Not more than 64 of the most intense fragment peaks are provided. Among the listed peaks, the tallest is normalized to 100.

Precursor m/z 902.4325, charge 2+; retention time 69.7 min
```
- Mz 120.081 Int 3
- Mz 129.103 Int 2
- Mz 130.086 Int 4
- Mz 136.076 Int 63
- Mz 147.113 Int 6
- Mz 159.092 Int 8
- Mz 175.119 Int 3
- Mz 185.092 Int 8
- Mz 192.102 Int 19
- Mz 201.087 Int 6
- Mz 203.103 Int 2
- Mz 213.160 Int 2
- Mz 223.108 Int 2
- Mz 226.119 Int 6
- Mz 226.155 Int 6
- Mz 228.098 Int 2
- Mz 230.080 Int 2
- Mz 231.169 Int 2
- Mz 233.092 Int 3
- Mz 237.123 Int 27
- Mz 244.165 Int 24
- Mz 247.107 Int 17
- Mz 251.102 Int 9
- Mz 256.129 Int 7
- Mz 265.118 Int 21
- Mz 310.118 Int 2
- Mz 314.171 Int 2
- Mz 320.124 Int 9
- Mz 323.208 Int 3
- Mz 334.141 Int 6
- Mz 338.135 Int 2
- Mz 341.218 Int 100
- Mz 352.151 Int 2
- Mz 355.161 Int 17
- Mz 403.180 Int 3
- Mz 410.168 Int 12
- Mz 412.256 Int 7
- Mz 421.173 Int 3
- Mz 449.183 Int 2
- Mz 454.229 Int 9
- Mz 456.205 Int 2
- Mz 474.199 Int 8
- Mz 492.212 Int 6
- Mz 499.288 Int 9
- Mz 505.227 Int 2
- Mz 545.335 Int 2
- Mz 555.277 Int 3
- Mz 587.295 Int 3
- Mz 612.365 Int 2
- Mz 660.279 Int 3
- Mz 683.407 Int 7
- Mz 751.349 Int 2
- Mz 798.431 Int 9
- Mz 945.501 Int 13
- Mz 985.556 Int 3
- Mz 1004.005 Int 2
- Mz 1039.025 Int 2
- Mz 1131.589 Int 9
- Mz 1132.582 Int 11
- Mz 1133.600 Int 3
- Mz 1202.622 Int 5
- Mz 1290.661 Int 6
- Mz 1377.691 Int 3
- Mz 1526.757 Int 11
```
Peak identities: y1 at 147.113; y2 at 244.165; y3 at 341.218; y4 at 412.256; y5 at 499.288; y6 at 612.365; y7 at 683.407; y8 at 798.431; y9 at 945.501; y10 at 1131.589; y11 at 1202.622; b2 at 265.118; y1-H2O at 129.103; y1-NH3 at 130.086; y2-H2O at 226.155; y3-H2O at 323.208; b2-H2O at 247.107; b3-H2O at 410.168; a2 at 237.123; YS-CO internal at 223.108; YS-H2O internal at 233.092; YS internal at 251.102; SAP internal at 256.129; YSS-H2O internal at 320.124; FDA internal at 334.141; YSS internal at 338.135; TYS internal at 352.151; WFD internal at 449.183; imm F at 120.081; imm Y at 136.076; imm W at 159.092; y10+i at 1132.582; y10+2i at 1133.600
Interpretation: YTYSSAWFDAISAPPK
Certainty: 0.99
Theoretical neutral mass: 1802.8516 Da
Error: -0.6 ppm
Share of listed intensity explained: 74%
Source protein: Decaprenylphosphoryl-beta-D-ribose oxidase (dprE1, P9WJF1)
Measured neutral mass: 1802.850 Da
Residues the ladder does not order: Y1-T2, Y3-S5

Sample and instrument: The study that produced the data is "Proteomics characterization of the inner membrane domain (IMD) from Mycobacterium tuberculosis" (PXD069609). The sample derives from Mycobacterium tuberculosis TBR27. Sample details: material: inner membrane domain fraction; medium: Middlebrook 7H9 with OADC. Peptides were generated by digestion with trypsin. The mass spectrometer was Q Exactive.